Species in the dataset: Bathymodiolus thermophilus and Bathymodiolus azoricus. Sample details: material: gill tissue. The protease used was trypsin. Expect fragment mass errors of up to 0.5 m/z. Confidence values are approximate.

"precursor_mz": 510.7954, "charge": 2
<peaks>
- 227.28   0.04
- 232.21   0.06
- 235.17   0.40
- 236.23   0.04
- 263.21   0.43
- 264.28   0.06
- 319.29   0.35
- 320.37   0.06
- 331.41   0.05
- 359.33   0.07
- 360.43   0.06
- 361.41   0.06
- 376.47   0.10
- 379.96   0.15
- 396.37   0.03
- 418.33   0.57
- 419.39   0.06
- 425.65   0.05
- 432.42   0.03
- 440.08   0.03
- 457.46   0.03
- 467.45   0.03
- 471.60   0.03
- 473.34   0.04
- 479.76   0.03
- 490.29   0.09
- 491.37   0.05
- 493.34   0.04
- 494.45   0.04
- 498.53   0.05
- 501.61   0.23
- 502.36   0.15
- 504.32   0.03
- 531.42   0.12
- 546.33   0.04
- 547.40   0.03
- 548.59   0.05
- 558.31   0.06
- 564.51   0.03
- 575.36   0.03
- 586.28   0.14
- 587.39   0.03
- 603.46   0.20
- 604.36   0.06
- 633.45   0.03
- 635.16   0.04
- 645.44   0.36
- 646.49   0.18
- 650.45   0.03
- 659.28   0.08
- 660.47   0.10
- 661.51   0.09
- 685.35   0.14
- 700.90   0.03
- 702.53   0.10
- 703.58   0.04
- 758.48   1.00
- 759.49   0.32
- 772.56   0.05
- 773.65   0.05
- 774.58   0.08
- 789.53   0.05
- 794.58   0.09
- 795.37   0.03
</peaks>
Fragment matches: {"232.21": "y2", "319.29": "y3", "418.33": "y4", "531.42": "y5", "645.44": "y6", "758.48": "y7", "379.96": "y7^2", "263.21": "b2", "376.47": "b3", "490.29": "b4", "603.46": "b5", "702.53": "b6", "789.53": "b7", "473.34": "b4-17", "772.56": "b7-17", "235.17": "a2", "419.39": "y4 iso1", "604.36": "b5 iso1", "646.49": "y6 iso1", "703.58": "b6 iso1", "759.49": "y7 iso1"}
Best candidate: YVINLVSGR (prob. 99%)
Modified residues: none | Molecular formula: C46H77N13O13 | Calculated monoisotopic mass: 1019.5764 Da | Mass error: -0.1 ppm | Bond coverage: 6 of 8 | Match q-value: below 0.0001